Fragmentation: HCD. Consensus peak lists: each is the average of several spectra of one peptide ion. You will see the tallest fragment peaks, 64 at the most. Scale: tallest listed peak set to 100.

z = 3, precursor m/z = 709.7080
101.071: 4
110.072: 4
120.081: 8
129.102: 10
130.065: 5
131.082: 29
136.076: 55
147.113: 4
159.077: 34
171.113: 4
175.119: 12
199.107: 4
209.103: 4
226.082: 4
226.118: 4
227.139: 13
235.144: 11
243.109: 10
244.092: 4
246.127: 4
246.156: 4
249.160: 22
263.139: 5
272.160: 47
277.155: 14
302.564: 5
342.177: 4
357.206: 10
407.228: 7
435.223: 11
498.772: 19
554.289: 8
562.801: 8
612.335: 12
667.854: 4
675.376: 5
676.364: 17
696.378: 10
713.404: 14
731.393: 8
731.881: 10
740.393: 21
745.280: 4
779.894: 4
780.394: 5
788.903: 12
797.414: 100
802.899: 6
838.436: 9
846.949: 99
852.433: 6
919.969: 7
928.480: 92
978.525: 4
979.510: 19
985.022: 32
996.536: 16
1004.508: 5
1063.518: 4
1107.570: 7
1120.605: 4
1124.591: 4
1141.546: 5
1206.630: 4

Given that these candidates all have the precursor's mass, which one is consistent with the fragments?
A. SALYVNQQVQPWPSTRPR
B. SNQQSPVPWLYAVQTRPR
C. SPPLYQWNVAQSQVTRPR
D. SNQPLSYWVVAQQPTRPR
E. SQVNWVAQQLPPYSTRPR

The answer is A, SALYVNQQVQPWPSTRPR. Matched b and y ion counts: 17 for A, 3 for B, 2 for C, 2 for D and 2 for E.

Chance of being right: 99%
Assignments: 175.119 y1 +R | 713.404 y6 | 357.206 y6^2+ | 996.536 y8 +PW | 498.772 y8^2+ | 1124.591 y9 +Q | 562.801 y9^2+ | 612.335 y10^2+ +V | 676.364 y11^2+ +Q | 740.393 y12^2+ +Q | 797.414 y13^2+ +N | 846.949 y14^2+ +V | 985.022 y16^2+ +LY | 159.077 b2 +SA | 272.160 b3 +L | 435.223 b4 +Y | 928.480 b16^2+ | 696.378 y6-17 | 978.525 y8-18 | 979.510 y8-17 | 1107.570 y9-17 | 554.289 y9-17^2+ | 1206.630 y10-17 | 667.854 y11-17^2+ | 731.393 y12-18^2+ | 731.881 y12-17^2+ | 788.903 y13-17^2+ | 838.436 y14-17^2+ | 919.969 b16-17^2+ | 131.082 a2 | 407.228 a4 | 226.118 internal QP | 235.144 internal YV-28 | 243.109 internal NQ | 249.160 internal LY-28 | 263.139 internal YV | 277.155 internal LY | 342.177 internal VNQ | 101.071 imm Q | 136.076 imm Y